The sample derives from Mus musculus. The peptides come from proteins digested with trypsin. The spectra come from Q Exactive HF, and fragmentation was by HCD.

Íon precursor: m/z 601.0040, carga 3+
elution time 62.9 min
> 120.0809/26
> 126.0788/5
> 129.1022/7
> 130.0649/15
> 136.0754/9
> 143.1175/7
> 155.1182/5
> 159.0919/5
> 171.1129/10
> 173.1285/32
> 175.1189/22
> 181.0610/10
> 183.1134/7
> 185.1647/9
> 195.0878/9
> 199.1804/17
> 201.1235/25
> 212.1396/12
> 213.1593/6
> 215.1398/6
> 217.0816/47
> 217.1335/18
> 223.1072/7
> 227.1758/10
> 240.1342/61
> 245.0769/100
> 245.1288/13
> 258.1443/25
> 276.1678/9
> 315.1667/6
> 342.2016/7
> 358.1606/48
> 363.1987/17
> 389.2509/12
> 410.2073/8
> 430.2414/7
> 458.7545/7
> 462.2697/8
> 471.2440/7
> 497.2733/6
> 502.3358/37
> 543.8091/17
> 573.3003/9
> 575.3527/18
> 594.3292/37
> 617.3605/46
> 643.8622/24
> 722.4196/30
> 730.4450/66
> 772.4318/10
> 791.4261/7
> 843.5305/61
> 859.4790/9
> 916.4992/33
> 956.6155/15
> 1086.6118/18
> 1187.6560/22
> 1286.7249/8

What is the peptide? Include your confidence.
GSLGSIVTGLGHFLVTSR
P(correct): 0.99

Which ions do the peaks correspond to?
F immonium 120.0809
y1 175.1189
b3-H2O 240.1342
b3 258.1443
b4 315.1667
y3 363.1987
y7²⁺ 430.2414
y8²⁺ 458.7545
y4 462.2697
b6-H2O 497.2733
y10²⁺ 543.8091
y5 575.3527
y11²⁺ 594.3292
y12²⁺ 643.8622
y6 722.4196
y7 859.4790
y8 916.4992
y10 1086.6118
y11 1187.6560
y12 1286.7249

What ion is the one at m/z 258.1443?
Ion: b3. m/z: 258.1443. Corresponds to the first 3 residues (GSL), charge 1+.